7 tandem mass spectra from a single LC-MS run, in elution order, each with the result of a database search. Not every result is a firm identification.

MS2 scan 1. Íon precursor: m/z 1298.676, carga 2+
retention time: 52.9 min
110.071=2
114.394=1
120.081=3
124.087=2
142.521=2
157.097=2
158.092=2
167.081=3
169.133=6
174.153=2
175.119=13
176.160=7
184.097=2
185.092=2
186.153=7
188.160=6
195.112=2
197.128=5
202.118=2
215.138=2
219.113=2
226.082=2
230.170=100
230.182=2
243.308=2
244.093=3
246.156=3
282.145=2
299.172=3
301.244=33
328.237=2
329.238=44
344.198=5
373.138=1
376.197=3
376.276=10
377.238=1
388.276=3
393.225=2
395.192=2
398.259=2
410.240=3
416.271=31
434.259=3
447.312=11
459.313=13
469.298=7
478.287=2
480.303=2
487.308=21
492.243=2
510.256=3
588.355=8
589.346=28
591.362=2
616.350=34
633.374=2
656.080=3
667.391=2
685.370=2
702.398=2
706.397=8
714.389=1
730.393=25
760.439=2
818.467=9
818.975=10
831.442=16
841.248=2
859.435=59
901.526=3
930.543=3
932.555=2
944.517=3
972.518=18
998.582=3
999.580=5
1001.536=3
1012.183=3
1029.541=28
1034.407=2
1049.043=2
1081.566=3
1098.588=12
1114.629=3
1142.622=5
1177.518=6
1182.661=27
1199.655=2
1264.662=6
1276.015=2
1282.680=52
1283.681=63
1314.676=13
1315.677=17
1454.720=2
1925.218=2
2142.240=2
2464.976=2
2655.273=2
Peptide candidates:
  [+229.1629]-VSAENEIGIGDPSPPSK[+100.0160]PVFAR (fairly confident)
Modified residues: a TMT 6/10/11-plex tag on the N-terminus and succinylation on K17
Species: Mus musculus
Observed mass: 2595.337 Da
Identified fragments:
- y1, 175.12
- y2, 246.16
- y3, 393.23
- y5, 589.35
- y8, 1001.54
- y9, 1098.59
- y11, 1282.68
- y13, 1454.72
- b1, 329.24
- b2, 416.27
- b3, 487.31
- b4, 616.35
- b5, 730.39
- b6, 859.44
- b7, 972.52
- b8, 1029.54
- b9, 1142.62
- b10, 1199.66
- b11, 1314.68
- y1-NH3, 158.09
- y3-NH3, 376.20
- y9-NH3, 1081.57
- y11-H2O, 1264.66
- b2-H2O, 398.26
- b3-H2O, 469.30
- a1, 301.24
- a2, 388.28
- a3, 459.31
- a4, 588.36
- a5, 702.40
- a6, 831.44
- a9, 1114.63
- internal PS-CO, 157.10
- internal PS-H2O, 167.08
- internal PV-CO, 169.13
- internal PS, 185.09
- internal PP, 195.11
- internal PV, 197.13
- internal FA, 219.11
- internal EN-H2O, 226.08
- internal EN, 244.09
- internal PSP, 282.15
- internal PVF, 344.20
- internal ENE, 373.14
- internal PPSK[+100.0160], 510.26
- Imm-F, 120.08
- tag ion, 230.17
- y11 iso1, 1283.68
- b11 iso1, 1315.68

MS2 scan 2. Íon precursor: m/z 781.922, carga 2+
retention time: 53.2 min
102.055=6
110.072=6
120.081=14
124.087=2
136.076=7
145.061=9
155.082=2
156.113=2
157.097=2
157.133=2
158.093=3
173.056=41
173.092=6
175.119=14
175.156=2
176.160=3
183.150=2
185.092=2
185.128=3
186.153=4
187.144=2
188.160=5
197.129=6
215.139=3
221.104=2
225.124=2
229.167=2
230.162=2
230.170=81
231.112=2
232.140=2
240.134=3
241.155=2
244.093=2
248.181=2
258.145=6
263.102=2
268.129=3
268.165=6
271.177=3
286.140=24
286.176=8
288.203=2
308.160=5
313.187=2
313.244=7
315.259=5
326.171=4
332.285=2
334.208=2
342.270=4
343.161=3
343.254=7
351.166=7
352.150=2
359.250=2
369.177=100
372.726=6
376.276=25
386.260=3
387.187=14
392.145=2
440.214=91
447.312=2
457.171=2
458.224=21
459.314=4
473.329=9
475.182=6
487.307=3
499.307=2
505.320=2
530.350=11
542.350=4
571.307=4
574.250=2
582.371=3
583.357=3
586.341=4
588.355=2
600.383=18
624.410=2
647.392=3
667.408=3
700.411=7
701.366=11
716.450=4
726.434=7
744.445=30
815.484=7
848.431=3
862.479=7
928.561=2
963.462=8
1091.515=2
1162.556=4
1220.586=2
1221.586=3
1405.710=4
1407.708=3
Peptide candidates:
  [+229.1629]-LGGEDFDQALLR (fairly confident)
Modified residues: a TMT 6/10/11-plex tag on the N-terminus
Species: Mus musculus
Observed mass: 1561.829 Da
Identified fragments:
- y1, 175.12
- y2, 288.20
- y5, 600.38
- y7, 862.48
- y11, 1220.59
- b1, 343.25
- b4, 586.34
- b5, 701.37
- b6, 848.43
- b7, 963.46
- b8, 1091.52
- b9, 1162.56
- y1-NH3, 158.09
- y2-NH3, 271.18
- y5-NH3, 583.36
- a1, 315.26
- Imm-E, 102.06
- Imm-F, 120.08
- tag ion, 230.17
- y11 iso1, 1221.59

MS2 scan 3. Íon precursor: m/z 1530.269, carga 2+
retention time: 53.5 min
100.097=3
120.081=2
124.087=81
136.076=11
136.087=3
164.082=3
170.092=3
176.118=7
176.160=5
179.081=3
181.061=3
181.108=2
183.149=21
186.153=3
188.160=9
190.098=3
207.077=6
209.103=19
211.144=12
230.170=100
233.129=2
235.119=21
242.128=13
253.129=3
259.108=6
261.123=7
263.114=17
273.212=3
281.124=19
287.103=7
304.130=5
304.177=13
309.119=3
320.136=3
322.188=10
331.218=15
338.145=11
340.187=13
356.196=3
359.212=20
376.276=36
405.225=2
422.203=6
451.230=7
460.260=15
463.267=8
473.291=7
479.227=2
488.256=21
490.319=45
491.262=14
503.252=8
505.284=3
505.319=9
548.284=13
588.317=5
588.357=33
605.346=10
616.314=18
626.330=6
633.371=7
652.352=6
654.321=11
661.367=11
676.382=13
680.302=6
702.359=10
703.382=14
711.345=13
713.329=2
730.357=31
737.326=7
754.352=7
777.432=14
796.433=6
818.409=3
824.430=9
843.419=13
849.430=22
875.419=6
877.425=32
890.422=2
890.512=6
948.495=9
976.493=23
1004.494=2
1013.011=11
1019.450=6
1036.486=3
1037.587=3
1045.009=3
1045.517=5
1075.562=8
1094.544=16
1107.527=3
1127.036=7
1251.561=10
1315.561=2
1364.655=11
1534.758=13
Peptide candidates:
  [+229.1629]-EEQNFVVQNEINNM[+15.9949]SFLTADNK[+229.1629] at M+1 (fairly confident)
Modified residues: a TMT 6/10/11-plex tag on the N-terminus, oxidation on M14 and a TMT 6/10/11-plex tag on K22
Species: Mus musculus
Observed mass: 3058.523 Da (M+1 peak)
Identified fragments:
- y1, 376.28
- y2, 490.32
- y3, 605.35
- y4, 676.38
- y5, 777.43
- y6, 890.51
- y7, 1037.59
- b1, 359.21
- b2, 488.26
- b3, 616.31
- b4, 730.36
- b5, 877.43
- b6, 976.49
- b7, 1075.56
- y2-NH3, 473.29
- b4-NH3, 713.33
- a1, 331.22
- a2, 460.26
- a3, 588.32
- a4, 702.36
- a5, 849.43
- a6, 948.50
- Imm-F, 120.08
- tag ion, 230.17

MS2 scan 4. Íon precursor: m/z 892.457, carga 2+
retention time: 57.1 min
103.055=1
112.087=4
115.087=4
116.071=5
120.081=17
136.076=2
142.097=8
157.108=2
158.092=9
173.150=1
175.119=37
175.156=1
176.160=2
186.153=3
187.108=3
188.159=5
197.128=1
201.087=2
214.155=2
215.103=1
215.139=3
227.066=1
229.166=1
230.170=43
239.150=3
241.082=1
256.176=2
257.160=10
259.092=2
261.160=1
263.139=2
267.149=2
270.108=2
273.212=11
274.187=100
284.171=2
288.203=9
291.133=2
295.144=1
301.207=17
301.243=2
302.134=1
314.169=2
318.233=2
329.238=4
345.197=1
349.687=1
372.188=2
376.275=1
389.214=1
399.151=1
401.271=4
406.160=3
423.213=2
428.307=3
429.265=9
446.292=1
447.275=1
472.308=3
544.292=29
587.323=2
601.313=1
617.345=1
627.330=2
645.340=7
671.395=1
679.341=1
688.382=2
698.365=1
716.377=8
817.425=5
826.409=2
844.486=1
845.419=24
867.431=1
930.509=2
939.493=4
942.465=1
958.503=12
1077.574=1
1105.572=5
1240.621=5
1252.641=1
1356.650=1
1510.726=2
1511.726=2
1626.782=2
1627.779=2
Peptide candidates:
  [+229.1629]-AQDTAELFFE[+14.0157]DVR (fairly confident)
Modified residues: a TMT 6/10/11-plex tag on the N-terminus and methylation on E10
Species: Mus musculus
Observed mass: 1782.899 Da
Identified fragments:
- y1, 175.12
- y2, 274.19
- y3, 389.21
- y5, 679.34
- y6, 826.41
- y7, 939.49
- y10, 1240.62
- b1, 301.21
- b2, 429.27
- b3, 544.29
- b4, 645.34
- b5, 716.38
- b6, 845.42
- b7, 958.50
- b8, 1105.57
- b9, 1252.64
- b11, 1510.73
- y1-H2O, 157.11
- y1-NH3, 158.09
- y2-H2O, 256.18
- y2-NH3, 257.16
- y3-NH3, 372.19
- b4-H2O, 627.33
- b5-H2O, 698.37
- a1, 273.21
- a2, 401.27
- a4, 617.35
- a5, 688.38
- a6, 817.43
- a7, 930.51
- a8, 1077.57
- internal DV-CO, 187.11
- internal AE, 201.09
- internal DV, 215.10
- internal E[+14.0157]D-H2O, 241.08
- internal E[+14.0157]D, 259.09
- internal LF, 261.16
- internal FE[+14.0157]-CO, 263.14
- internal FF-CO, 267.15
- internal FE[+14.0157], 291.13
- internal FF, 295.14
- internal TAE, 302.13
- internal AEL, 314.17
- internal FE[+14.0157]D, 406.16
- Imm-R-NH3, 112.09
- Imm-F, 120.08
- tag ion, 230.17
- b11 iso1, 1511.73

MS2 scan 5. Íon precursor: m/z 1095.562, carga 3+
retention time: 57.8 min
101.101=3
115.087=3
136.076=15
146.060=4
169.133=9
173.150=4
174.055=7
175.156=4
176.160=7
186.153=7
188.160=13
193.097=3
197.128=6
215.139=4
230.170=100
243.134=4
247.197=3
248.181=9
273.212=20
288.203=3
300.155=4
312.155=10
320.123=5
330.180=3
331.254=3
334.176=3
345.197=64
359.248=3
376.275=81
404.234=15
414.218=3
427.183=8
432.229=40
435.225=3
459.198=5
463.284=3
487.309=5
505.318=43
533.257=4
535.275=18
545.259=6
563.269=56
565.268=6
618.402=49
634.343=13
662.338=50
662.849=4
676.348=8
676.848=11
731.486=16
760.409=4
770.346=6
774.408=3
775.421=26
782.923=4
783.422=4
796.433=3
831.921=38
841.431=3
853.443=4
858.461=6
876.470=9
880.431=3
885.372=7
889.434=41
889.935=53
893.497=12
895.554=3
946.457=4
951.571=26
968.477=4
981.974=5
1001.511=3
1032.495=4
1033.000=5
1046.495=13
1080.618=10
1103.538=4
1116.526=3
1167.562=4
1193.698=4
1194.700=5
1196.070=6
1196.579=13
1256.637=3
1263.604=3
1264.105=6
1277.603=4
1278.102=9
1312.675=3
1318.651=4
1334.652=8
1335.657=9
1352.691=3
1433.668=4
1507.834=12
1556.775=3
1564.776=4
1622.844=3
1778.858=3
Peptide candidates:
  [+229.1629]-DSMVLTW[+31.9898]TRPVDDGGAEIEGYILEK[+229.1629] (fairly confident)
Modified residues: a TMT 6/10/11-plex tag on the N-terminus, dioxidation on W7 and a TMT 6/10/11-plex tag on K25
Species: Mus musculus
Observed mass: 3283.664 Da
Identified fragments:
- y1, 376.28
- y2, 505.32
- y3, 618.40
- y4, 731.49
- y6, 951.57
- y7, 1080.62
- y8, 1193.70
- y13, 1622.84
- b1, 345.20
- b2, 432.23
- b3, 563.27
- b4, 662.34
- b5, 775.42
- b6, 876.47
- b9²⁺, 676.35
- b11²⁺, 774.41
- b12²⁺, 831.92
- b13²⁺, 889.43
- b15²⁺, 946.46
- b16²⁺, 981.97
- b17²⁺, 1046.50
- b19²⁺, 1167.56
- b20²⁺, 1196.07
- b21²⁺, 1277.60
- y1-NH3, 359.25
- y2-H2O, 487.31
- b2-H2O, 414.22
- b3-H2O, 545.26
- b6-H2O, 858.46
- b9-NH3, 1334.65
- b13-H2O²⁺, 880.43
- a2, 404.23
- a3, 535.28
- a4, 634.34
- internal PV-CO, 169.13
- internal PV, 197.13
- internal LT, 215.14
- internal EI, 243.13
- internal IEG, 300.16
- internal PVD, 312.16
- internal TW[+31.9898], 320.12
- internal GYI, 334.18
- internal PVDD, 427.18
- Imm-Y, 136.08
- tag ion, 230.17
- b9²⁺ iso1, 676.85
- b13²⁺ iso1, 889.94
- y8 iso1, 1194.70
- b20²⁺ iso1, 1196.58
- b21²⁺ iso1, 1278.10
- b9-NH3 iso1, 1335.66

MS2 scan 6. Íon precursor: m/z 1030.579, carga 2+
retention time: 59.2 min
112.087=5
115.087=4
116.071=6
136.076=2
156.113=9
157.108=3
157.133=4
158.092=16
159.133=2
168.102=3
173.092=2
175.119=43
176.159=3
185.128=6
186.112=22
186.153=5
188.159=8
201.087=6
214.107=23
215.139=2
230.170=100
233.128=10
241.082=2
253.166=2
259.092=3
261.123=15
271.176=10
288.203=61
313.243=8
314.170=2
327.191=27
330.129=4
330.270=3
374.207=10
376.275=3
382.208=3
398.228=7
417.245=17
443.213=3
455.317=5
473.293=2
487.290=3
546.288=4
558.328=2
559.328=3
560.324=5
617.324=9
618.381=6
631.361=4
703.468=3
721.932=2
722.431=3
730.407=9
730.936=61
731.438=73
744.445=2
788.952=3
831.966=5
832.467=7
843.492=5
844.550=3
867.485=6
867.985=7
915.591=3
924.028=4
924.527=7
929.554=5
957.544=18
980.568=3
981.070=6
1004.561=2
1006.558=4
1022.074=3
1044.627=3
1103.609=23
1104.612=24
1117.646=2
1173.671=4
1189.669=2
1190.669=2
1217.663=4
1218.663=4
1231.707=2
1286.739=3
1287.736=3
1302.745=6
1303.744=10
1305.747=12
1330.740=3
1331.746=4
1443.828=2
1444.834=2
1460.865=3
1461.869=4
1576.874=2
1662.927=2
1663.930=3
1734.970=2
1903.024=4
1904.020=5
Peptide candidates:
  [+229.1629]-ILASDK[+100.0160]PYILAEELR (tentative)
Observed mass: 2059.143 Da
Identified fragments:
- y1, 175.12
- y2, 288.20
- y3, 417.25
- y4, 546.29
- y5, 617.32
- y6, 730.41
- y7, 843.49
- y8, 1006.56
- y9, 1103.61
- b6, 957.54
- b8, 1217.66
- b9, 1330.74
- b10, 1443.83
- y1-H2O, 157.11
- y1-NH3, 158.09
- y2-NH3, 271.18
- a6, 929.55
- a8, 1189.67
- a9, 1302.75
- internal LAE, 314.17
- internal AEE, 330.13
- internal PYI, 374.21
- internal LAEE, 443.21
- internal PYIL, 487.29
- internal PYILA, 558.33
- Imm-R-NH3, 112.09
- Imm-Y, 136.08
- tag ion, 230.17
- y9 iso1, 1104.61
- a8 iso1, 1190.67
- b8 iso1, 1218.66
- b9 iso1, 1331.75
- b10 iso1, 1444.83

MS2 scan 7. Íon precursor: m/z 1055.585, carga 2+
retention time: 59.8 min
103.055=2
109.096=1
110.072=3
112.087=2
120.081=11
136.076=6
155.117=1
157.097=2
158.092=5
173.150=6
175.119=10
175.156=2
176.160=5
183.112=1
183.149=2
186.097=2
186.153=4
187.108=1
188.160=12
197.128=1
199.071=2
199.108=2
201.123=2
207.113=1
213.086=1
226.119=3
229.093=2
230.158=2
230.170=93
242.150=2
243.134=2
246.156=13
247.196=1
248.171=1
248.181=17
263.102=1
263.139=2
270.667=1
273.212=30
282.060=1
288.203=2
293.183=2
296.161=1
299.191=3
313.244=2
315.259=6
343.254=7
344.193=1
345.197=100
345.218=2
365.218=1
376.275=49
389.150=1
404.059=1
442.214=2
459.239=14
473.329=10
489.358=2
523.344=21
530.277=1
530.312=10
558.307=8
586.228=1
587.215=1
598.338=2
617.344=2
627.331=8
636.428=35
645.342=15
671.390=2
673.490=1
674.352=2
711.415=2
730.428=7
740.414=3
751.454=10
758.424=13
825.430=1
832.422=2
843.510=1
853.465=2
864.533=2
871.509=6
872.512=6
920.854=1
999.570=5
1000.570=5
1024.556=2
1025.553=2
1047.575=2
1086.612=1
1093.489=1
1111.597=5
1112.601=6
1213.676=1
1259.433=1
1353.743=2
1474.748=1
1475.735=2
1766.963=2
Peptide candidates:
  [+229.1629]-N[+0.9840]NVSLLQSC[+57.0215]IDLFK[+229.1629] (confident)
Modified residues: a TMT 6/10/11-plex tag on the N-terminus, deamidation on N1, carbamidomethylation on C9 and a TMT 6/10/11-plex tag on K14
Species: Mus musculus
Observed mass: 2109.155 Da
Identified fragments:
- y1, 376.28
- y2, 523.34
- y3, 636.43
- y4, 751.45
- y5, 864.53
- y7, 1111.60
- b1, 345.20
- b2, 459.24
- b3, 558.31
- b4, 645.34
- b5, 758.42
- b6, 871.51
- b7, 999.57
- b8, 1086.61
- b11, 1474.75
- b2-NH3, 442.21
- b4-H2O, 627.33
- b5-H2O, 740.41
- a3, 530.31
- a4, 617.34
- a5, 730.43
- a6, 843.51
- internal SL-H2O, 183.11
- internal VS, 187.11
- internal SL, 201.12
- internal LQ, 242.15
- internal C[+57.0215]ID, 389.15
- Imm-F, 120.08
- tag ion, 230.17
- b6 iso1, 872.51
- b7 iso1, 1000.57
- y7 iso1, 1112.60

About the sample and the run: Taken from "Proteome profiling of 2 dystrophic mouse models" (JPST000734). The material is from Mus musculus. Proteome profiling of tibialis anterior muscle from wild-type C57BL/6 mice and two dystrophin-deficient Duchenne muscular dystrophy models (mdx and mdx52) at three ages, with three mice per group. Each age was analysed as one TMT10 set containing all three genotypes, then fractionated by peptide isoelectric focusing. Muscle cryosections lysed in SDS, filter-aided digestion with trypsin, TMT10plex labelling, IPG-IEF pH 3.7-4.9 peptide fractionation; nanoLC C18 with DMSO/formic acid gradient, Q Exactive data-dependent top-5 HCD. Experimental condition: strain: C57BL/6 background; material: tibialis anterior muscle; health: mixed: healthy and Duchenne muscular dystrophy models; time: 16 weeks of age; multiplexed genotypes: wild type, mdx, mdx52 (3 mice each); fraction: IEF fraction 15. Proteolysis: trypsin. Setup: Q Exactive, HCD.